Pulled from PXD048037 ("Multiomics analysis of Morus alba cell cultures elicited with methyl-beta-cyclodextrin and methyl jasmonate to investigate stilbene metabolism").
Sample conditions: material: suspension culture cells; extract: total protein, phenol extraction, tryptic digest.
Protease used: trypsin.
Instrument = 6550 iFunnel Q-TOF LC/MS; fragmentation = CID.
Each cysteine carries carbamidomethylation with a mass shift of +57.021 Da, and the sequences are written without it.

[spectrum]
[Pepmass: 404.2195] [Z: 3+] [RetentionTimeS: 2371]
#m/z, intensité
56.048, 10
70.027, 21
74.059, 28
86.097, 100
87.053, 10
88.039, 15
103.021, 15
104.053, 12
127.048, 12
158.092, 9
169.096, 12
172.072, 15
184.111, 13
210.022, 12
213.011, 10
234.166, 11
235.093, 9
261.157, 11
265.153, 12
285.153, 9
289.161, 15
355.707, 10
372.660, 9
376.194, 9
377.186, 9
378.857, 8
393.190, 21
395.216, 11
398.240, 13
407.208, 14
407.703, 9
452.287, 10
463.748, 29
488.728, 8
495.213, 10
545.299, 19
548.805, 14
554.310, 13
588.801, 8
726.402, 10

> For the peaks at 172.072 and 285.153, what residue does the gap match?
Spacing 113.081 -> leucine or isoleucine (L/I), residue mass 113.084.

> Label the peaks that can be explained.
74.059 [y1(2+) +K] | 407.208 [y7(2+)] | 463.748 [y8(2+) +I] | 548.805 [y10(2+) +GL] | 172.072 [b2 +NG] | 285.153 [b3 +L] | 398.240 [b4 +I] | 86.097 [L/I immonium]

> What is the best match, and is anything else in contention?
NGLISAEELHK
Reliability: 90%
Alternatives: -

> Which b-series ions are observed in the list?
b2, b3 and b4.

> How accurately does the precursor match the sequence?
The computed m/z is 404.2191; the error is therefore +1.1 ppm.